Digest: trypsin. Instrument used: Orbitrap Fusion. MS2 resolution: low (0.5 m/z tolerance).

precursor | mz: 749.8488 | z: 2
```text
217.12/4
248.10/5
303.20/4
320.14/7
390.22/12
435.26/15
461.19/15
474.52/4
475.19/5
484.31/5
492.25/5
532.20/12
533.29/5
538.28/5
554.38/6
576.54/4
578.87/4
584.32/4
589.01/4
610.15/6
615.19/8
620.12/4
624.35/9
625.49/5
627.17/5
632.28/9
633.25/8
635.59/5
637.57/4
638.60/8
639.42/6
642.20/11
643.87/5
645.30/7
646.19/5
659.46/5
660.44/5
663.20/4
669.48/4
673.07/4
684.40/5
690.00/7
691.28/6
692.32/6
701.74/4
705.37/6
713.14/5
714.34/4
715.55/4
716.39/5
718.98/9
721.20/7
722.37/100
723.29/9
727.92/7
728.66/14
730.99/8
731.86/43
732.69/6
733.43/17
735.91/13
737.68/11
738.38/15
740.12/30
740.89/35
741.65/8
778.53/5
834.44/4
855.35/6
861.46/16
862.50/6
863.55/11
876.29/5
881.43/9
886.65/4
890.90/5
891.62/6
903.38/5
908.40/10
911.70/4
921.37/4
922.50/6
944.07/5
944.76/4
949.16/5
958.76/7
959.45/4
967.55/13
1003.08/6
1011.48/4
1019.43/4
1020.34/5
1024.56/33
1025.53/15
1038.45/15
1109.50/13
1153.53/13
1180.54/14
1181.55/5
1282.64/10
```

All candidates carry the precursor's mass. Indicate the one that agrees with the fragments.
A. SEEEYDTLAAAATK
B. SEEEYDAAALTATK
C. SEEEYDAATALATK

A: SEEEYDTLAAAATK. How many b and y ions match? 17 for A, 11 for B and 10 for C.

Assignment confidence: secure, 99%
What each peak is:
217.12: b2
248.10: y2
390.22: y4
461.19: y5
475.19: b4
532.20: y6
533.29: y6 13C
740.89: prec-18^2+
861.46: y9
862.50: y9 13C
967.55: b8
1020.34: b9-18
1024.56: y10
1025.53: y10 13C
1038.45: b9
1109.50: b10
1153.53: y11
1180.54: b11
1181.55: b11 13C
1282.64: y12